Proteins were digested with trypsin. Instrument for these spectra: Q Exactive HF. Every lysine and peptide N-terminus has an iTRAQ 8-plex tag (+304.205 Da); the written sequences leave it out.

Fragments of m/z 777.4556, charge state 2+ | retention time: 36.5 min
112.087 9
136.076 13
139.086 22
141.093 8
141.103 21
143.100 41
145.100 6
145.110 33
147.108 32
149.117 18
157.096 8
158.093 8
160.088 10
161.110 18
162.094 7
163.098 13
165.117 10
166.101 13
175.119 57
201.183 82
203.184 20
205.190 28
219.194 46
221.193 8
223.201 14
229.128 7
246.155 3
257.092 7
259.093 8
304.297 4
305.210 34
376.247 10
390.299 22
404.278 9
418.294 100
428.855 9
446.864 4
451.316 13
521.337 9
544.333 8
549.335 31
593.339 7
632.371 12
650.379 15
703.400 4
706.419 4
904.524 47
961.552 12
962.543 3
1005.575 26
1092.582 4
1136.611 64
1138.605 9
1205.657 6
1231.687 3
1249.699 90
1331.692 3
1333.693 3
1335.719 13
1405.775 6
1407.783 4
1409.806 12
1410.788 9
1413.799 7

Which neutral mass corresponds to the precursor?
1552.897 Da = 2 × (m/z − 1.00728).

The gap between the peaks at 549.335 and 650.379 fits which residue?
Subtraction gives 101.044, which matches the residue mass of threonine (T) (101.048).

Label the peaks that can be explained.
175.12 (y1+), 246.16 (y2+), 593.34 (y5+), 706.42 (y6+), 904.52 (y8+), 1005.58 (y9+), 1136.61 (y10+), 418.29 (b1+), 549.34 (b2+), 650.38 (b3+), 961.55 (b6+), 158.09 (y1-NH3+), 229.13 (y2-NH3+), 632.37 (b3-H2O+), 390.30 (a1+), 521.34 (a2+), 112.09 (imm. R-NH3), 305.21 (cleaved tag)

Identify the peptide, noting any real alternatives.
* LMTPTLSFLAR 0.99

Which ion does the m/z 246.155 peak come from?
The m/z 246.155 peak is y2+, meaning the last 2 residues (AR), charge 1+.

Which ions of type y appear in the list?
y1, y2, y5, y6, y8, y9 and y10.

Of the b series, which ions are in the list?
b1, b2, b3 and b6.

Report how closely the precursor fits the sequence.
Taking 777.4550 as the calculated m/z, the error equals +0.8 ppm.